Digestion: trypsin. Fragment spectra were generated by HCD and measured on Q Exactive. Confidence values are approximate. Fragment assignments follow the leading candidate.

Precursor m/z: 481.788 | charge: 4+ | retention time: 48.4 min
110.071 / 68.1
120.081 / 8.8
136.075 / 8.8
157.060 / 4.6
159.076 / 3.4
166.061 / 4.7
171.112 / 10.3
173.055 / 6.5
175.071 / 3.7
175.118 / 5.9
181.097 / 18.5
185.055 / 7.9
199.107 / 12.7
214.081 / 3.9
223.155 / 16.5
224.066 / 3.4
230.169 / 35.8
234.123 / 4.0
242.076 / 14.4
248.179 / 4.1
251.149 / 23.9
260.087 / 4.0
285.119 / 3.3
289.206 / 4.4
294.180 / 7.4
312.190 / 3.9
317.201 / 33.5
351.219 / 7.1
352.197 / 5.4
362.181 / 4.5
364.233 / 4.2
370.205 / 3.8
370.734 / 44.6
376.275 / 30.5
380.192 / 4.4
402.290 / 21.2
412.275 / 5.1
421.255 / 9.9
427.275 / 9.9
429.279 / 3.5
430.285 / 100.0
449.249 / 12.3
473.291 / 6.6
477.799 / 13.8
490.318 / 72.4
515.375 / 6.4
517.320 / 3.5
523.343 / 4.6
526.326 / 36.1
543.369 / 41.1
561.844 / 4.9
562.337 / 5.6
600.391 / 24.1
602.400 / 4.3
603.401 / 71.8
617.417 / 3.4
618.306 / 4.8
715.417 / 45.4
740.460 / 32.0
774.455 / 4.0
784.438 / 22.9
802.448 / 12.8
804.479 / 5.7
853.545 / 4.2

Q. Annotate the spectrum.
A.
  430.285 b2
  490.318 y2
  603.401 y3
  110.071 imm(H)
  715.417 b5
  370.734 y4 2+
  543.369 b3
  526.326 y7 2+
  230.169 intact tag
  317.201 b1
  740.460 y4
  376.275 y1
  600.391 b4
  251.149 int(LH)
  784.438 b6-H2O
  402.290 a2
  181.097 int(PT-H2O)
  223.155 int(LH-CO)
  242.076 int(GDS-H2O)
  477.799 y6 2+
  802.448 b6
  199.107 int(PT)
  449.249 int(PTLH)
  171.112 int(LG)
  427.275 y5 2+
  294.180 int(PTL-H2O)
  351.219 y7 3+
  473.291 y2-NH3
  173.055 int(GD)
  515.375 a3
  562.337 int(PTLHL)
  352.197 int(TLH)
  412.275 b2-H2O
  561.844 y8 2+
  289.206 a1
  853.545 y5
  364.233 int(LHL)
  260.087 int(GDS)
  774.455 a6
  312.190 int(PTL)
  517.320 y7-H2O 2+
  159.076 int(SA)

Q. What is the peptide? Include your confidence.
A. [TMT6plex]-SLLGDSAPTLHLNK[TMT6plex]
Certainty: 0.99

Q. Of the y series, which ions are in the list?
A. y1, y2, y3, y4, y5, y6, y7 and y8.

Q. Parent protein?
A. Arf-GAP domain and FG repeat-containing protein 1 (AGFG1, P52594), residues 162 to 175.